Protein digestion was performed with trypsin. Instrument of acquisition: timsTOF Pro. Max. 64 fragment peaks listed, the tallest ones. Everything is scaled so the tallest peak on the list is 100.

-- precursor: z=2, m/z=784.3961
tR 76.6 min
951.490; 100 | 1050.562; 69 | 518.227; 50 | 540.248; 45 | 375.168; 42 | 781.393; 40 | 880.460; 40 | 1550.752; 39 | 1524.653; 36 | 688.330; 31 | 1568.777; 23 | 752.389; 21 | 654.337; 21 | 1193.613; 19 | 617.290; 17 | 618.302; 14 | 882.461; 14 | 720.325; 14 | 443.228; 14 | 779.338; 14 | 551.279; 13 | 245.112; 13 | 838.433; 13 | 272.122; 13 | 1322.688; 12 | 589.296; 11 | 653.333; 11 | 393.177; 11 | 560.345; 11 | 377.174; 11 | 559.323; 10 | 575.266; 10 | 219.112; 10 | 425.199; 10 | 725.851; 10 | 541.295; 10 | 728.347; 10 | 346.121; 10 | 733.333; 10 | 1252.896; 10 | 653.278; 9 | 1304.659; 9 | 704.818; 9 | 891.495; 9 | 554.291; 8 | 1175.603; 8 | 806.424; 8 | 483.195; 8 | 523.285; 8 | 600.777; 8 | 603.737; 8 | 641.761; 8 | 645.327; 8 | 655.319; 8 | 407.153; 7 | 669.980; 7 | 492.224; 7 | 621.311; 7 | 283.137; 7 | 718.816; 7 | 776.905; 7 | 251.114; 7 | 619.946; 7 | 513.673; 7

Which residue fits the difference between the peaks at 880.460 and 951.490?
The observed gap, 71.030, agrees with the residue mass of alanine (A), 71.037.

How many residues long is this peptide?
It has 13 residues.

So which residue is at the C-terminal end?
Lysine, written K.

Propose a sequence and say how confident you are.
#1 M[Oxidation]IQEVAVQLFMDK: secure

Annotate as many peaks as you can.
[(393.177, "y3"), (540.248, "y4"), (653.333, "y5"), (781.393, "y6"), (880.460, "y7"), (951.490, "y8"), (1050.562, "y9"), (654.337, "y11++"), (518.227, "b4"), (617.290, "b5"), (688.330, "b6"), (1175.603, "b10"), (245.112, "y2-NH3"), (375.168, "y3-H2O"), (645.327, "y11-H2O++"), (589.296, "a5")]

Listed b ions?
b4, b5, b6 and b10.

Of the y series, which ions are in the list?
y3, y4, y5, y6, y7, y8, y9 and y11.

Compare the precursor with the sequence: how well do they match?
From the calculated m/z, 784.3966, an error of -0.6 ppm follows.